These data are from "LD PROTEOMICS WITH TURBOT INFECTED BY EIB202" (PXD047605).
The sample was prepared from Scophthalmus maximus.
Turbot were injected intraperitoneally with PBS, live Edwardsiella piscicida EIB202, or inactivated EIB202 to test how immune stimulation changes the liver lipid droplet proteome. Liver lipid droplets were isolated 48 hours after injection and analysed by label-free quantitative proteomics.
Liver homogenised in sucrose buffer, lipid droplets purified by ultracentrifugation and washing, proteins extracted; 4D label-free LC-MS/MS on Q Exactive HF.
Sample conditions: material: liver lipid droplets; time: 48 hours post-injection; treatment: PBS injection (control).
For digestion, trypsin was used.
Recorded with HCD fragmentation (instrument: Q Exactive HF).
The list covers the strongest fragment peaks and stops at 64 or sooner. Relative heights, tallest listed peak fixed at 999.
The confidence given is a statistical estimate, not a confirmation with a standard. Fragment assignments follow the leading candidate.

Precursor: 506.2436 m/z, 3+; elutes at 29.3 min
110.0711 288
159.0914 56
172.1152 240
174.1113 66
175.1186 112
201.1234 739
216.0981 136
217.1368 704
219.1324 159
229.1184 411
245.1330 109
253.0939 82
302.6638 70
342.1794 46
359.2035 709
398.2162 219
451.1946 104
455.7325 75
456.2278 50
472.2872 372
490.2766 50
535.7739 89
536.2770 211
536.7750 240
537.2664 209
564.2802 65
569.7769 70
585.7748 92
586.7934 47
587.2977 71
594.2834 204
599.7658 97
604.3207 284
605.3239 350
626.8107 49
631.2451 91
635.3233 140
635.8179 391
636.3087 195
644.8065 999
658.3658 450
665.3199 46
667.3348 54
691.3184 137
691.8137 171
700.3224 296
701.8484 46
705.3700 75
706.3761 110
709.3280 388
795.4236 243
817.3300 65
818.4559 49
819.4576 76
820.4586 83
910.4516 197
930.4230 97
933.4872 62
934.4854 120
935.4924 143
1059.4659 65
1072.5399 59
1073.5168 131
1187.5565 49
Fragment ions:
175.1186,y1 +R
359.2035,y3 +PS
472.2872,y4 +L
658.3658,y5 +W
795.4236,y6 +H
398.2162,y6++
910.4516,y7 +D
455.7325,y7++
1073.5168,y8 +Y
537.2664,y8++
1187.5565,y9 +N
594.2834,y9++
644.8065,y10++ +T
709.3280,y11++ +E
229.1184,b2 +VE
342.1794,y3-NH3
585.7748,y9-NH3++
700.3224,y11-H2O++
201.1234,a2
216.0981,internal-TN
253.0939,internal-DH
110.0711,imm H
159.0914,imm W
First choice: VETNYDHWLPSR
Confidence in the match: almost certain
Calculated monoisotopic mass: 1515.7106 Da
Error: -1.1 ppm
Bond coverage: 10 of 11
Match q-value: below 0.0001
Observed mass: 1515.709 Da
Residues the ladder does not order: P10-S11